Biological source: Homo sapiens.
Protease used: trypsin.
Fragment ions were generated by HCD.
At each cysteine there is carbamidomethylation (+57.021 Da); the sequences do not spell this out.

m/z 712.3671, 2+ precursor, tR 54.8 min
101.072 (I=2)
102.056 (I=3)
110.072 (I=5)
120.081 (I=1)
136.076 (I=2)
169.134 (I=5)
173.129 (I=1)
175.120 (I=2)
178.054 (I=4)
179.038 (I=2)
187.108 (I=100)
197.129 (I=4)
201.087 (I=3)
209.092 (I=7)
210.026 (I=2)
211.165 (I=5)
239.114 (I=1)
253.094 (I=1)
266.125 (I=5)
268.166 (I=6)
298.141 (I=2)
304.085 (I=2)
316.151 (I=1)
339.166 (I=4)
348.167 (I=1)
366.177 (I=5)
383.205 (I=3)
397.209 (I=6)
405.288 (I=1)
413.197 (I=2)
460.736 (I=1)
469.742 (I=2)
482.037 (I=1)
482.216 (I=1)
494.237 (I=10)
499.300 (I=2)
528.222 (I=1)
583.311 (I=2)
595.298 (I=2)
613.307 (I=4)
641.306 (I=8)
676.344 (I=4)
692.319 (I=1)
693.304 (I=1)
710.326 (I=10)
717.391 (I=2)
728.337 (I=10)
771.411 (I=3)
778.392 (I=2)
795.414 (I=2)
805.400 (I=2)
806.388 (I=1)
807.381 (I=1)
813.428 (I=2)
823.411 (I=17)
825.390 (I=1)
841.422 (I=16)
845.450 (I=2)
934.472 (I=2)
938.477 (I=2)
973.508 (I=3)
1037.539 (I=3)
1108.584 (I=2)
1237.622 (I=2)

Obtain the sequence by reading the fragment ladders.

The precursor m/z of 712.3671 at charge 2+ translates to a neutral mass of 1422.720 Da.

Start at 19.018 (water plus a proton) and follow the y series from the C-terminus:
y2 187.108: +168.090 = a gap that fits A + P (order open)
y3 316.151: +129.043 = E
y? 583.311: +267.160 = residues left unassigned
Last y -> MH+ (whole peptide): 840.42 = residues left unassigned

The b ladder begins at 1.007 (a proton) and is read from the N-terminus:
b? 366.177: +365.170 = residues left unassigned
b? 494.237: +128.060 = Q
b? 641.306: +147.069 = F
b? 728.337: +87.031 = S
b? 841.422: +113.085 = L/I
b? 938.477: +97.055 = P
b? 1037.539: +99.062 = V
b? 1108.584: +71.045 = A
b? 1237.622: +129.038 = E
Last b -> MH+ - H2O (whole peptide): 168.09 = a gap that fits A + P (order open)

So far the sequence reads {365.170}QFSLPVAE{168.090}, with masses in place of the unread parts. Leu and Ile weigh the same, so both are written L.

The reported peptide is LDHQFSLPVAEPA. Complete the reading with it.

365.170 = LDH (calculated 365.170)
168.090 = PA (calculated 168.090)
Its calculated mass is 1422.714 Da, and the precursor gives 1422.720.

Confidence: 99%
Assignments:
101.072  immonium Q
102.056  immonium E
110.072  immonium H
120.081  immonium F
169.134  internal PV-CO
187.108  y2
197.129  internal PV
201.087  internal AE
253.094  internal DH
266.125  internal HQ
268.166  internal PVA
298.141  y3-H2O
316.151  y3
348.167  b3-H2O
366.177  b3
397.209  internal PVAE
413.197  internal HQF
460.736  b8-H2O(2+)
469.742  b8(2+)
494.237  b4
528.222  internal DHQF
583.311  y6
613.307  a5
641.306  b5
710.326  b6-H2O
728.337  b6
813.428  a7
823.411  b7-H2O
841.422  b7
938.477  b8
1037.539  b9
1108.584  b10
1237.622  b11